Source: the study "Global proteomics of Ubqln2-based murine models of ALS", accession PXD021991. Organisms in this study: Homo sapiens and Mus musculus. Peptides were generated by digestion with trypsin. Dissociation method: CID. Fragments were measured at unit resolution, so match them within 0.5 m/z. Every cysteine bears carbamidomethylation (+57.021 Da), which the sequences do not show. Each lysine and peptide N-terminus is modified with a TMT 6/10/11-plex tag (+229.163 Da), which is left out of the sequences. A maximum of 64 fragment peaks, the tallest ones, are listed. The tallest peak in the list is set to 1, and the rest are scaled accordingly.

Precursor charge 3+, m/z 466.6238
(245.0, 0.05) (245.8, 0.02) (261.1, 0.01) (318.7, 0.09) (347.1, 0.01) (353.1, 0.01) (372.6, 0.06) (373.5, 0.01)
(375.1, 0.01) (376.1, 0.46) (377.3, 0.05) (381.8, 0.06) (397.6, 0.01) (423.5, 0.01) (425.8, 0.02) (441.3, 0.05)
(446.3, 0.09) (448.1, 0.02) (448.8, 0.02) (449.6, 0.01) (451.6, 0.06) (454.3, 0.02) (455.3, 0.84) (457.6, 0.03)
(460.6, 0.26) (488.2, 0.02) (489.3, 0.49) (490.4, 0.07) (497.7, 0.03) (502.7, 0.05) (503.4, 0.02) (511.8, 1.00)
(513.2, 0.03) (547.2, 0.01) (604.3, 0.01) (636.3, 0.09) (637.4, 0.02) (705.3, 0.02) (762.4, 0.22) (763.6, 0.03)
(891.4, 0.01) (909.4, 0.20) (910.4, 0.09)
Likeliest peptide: LFNGTFLK, probability 95%
Mods: only the fixed ones
Chemical formula: C62[13C]8H110N12[15N]2O15
Precursor error: +0.8 ppm
Share of listed intensity explained: 88%
Bonds covered: 3 of 7
Neutral mass: 1396.850 Da
Order not fixed by the main ion series: L1-T5
Ions assigned:
376.1 y1+ +K
489.3 y2+ +L
245.0 y2++
636.3 y3+ +F
318.7 y3++
762.4 b5+
381.8 b5++
909.4 b6+ +F
511.8 b7++ +L
372.6 b5-H2O++
502.7 b7-H2O++
446.3 b6-H2O++ or y6-NH3++
455.3 b6++ or y6++
460.6 p-H2O+++
377.3 y1+ iso1
637.4 y3+ iso1
763.6 b5+ iso1
910.4 b6+ iso1